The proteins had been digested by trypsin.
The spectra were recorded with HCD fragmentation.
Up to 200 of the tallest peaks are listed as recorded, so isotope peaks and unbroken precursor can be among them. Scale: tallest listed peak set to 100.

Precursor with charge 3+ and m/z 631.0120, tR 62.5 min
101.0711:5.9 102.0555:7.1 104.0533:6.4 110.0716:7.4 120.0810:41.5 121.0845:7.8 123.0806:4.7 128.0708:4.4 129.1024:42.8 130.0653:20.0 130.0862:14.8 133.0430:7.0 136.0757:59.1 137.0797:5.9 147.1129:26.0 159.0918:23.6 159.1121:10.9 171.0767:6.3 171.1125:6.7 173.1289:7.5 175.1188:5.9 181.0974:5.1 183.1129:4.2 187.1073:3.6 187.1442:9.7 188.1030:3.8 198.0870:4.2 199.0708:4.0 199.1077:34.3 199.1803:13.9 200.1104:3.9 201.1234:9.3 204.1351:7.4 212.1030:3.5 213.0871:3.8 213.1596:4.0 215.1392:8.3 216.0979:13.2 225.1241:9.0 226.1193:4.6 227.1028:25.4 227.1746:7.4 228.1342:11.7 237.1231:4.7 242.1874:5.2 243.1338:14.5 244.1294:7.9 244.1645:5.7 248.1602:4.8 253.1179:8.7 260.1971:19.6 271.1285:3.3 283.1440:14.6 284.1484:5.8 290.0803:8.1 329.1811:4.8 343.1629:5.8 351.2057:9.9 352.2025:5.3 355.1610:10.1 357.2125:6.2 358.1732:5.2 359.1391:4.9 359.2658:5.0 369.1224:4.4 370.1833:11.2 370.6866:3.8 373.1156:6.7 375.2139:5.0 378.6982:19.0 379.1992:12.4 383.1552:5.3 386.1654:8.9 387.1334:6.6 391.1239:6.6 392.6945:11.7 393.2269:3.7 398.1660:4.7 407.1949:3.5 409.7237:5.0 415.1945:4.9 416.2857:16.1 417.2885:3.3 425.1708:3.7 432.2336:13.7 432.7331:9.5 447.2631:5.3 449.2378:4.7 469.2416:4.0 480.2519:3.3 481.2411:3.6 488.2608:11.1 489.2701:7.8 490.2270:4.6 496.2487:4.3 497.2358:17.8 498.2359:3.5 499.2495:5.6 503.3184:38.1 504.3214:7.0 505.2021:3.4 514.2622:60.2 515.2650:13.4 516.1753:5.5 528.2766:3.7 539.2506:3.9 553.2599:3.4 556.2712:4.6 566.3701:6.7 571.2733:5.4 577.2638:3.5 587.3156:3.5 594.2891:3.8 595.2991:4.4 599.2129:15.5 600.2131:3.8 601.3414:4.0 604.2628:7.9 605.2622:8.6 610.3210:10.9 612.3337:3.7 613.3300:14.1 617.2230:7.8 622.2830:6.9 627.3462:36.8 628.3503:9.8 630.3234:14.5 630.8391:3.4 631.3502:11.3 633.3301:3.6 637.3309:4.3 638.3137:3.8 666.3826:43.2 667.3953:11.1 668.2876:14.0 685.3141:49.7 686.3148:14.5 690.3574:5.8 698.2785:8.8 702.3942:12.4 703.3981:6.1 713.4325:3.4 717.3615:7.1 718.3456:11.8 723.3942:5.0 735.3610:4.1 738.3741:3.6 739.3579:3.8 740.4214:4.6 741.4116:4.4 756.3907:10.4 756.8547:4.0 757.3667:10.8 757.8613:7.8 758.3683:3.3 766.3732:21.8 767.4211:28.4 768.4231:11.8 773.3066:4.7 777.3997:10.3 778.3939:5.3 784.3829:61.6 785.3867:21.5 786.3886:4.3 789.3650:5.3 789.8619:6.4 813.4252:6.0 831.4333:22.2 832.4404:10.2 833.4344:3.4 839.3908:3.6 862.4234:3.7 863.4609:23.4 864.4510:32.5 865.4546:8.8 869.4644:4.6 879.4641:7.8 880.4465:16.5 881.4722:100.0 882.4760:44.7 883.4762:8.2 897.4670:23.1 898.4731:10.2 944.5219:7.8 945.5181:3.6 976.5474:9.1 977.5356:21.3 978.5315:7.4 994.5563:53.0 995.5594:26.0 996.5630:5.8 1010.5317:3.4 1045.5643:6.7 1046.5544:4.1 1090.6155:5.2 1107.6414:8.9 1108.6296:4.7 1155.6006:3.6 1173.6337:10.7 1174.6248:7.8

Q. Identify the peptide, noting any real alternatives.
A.
* (ac)-DIKGDNVLINTYSGVLK, probability 0.99

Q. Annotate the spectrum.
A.
147.11 y1 +K
260.20 y2 +L
359.27 y3 +V
416.29 y4 +G
503.32 y5 +S
666.38 y6 +Y
881.47 y8 +NT
994.56 y9 +I
1107.64 y10 +L
271.13 b2 +(ac)-DI
571.27 b5 +KGD
685.31 b6 +N
343.16 b6++
784.38 b7 +V
392.69 b7++
897.47 b8 +L
449.24 b8++
613.33 b11++ +INT
738.37 b13++ +YS
129.10 y1-H2O
130.09 y1-NH3
242.19 y2-H2O
375.21 y7-H2O++
863.46 y8-H2O
864.45 y8-NH3
432.23 y8-H2O++
976.55 y9-H2O
977.54 y9-NH3
489.27 y9-NH3++
1090.62 y10-NH3
253.12 b2-H2O
553.26 b5-H2O
668.29 b6-NH3
766.37 b7-H2O
879.46 b8-H2O
880.45 b8-NH3
243.13 a2
756.39 a7
188.10 internal NT-CO
198.09 internal NT-H2O
199.18 internal LI-CO
213.16 internal VL
216.10 internal NT
226.12 internal SGV-H2O
227.17 internal LI
228.13 internal IN
244.13 internal SGV
329.18 internal INT
357.21 internal SGVL
386.17 internal GDNV
407.19 internal YSGV
415.19 internal KGDN
136.08 immonium Y
137.08 immonium Y isotope
417.29 y4 isotope
432.73 y8-H2O++ isotope
504.32 y5 isotope
686.31 b6 isotope
785.39 b7 isotope
786.39 b7 2nd isotope
865.45 y8-NH3 isotope
882.48 y8 isotope
883.48 y8 2nd isotope
898.47 b8 isotope
978.53 y9-NH3 isotope
995.56 y9 isotope
996.56 y9 2nd isotope

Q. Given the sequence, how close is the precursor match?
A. The calculated m/z comes out at 631.0106, for an error of +2.3 ppm.

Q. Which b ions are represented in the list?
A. b2, b5, b6, b7, b8, b11 and b13.

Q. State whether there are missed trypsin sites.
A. 1: after K3.

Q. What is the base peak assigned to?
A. m/z 881.4722 is identified as y8, representing the last 8 residues (NTYSGVLK), charge 1+.